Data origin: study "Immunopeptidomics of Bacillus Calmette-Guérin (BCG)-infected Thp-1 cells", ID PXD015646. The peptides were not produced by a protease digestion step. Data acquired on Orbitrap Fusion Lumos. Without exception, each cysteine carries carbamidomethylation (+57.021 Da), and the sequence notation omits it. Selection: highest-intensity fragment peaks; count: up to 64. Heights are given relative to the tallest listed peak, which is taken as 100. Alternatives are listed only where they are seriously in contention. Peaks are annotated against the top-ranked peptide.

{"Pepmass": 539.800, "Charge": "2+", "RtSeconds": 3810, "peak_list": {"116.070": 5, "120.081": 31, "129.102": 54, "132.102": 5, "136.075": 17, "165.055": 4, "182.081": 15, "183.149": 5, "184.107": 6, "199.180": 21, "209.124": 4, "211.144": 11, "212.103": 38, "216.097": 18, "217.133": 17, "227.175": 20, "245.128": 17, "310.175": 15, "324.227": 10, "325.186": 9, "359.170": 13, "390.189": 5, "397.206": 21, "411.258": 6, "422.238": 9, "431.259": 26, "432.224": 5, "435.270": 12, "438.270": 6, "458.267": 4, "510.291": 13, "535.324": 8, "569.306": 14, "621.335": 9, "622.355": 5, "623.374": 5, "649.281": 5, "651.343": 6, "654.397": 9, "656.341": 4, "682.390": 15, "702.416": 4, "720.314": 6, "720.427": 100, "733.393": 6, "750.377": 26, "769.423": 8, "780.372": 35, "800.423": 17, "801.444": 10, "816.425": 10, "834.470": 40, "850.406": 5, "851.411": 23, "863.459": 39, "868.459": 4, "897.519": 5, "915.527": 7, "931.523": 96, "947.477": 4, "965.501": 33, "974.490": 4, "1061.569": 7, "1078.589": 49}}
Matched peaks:
mz,ion
182.08,y1 +Y
310.18,y2 +K
397.21,y3 +S
510.29,y4 +I
623.37,y5 +L
720.43,y6 +P
834.47,y7 +N
931.52,y8 +P
245.13,b2 +FP
359.17,b3 +N
569.31,b5 +PL
682.39,b6 +I
769.42,b7 +S
897.52,b8 +K
702.42,y6-H2O
217.13,a2
654.40,a6
1078.59,precursor
183.15,internal PL-CO
184.11,internal PN-CO
199.18,internal LI-CO
211.14,internal PL
212.10,internal PN
227.18,internal LI
324.23,internal PLI
325.19,internal NPL
411.26,internal PLIS
422.24,internal PNPL
438.27,internal NPLI
535.32,internal PNPLI
622.36,internal PNPLIS
120.08,immonium F
136.08,immonium Y
Candidates, best first:
#1 FPNPLISKY, almost certain
Formula: C53H79N11O13
Matched intensity: 62%
Bonds covered: 8 of 8
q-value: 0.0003
Protein: GON-4-like protein (GON4L, Q3T8J9)
Measured neutral mass: 1077.585 Da
Order not fixed by the main ion series: none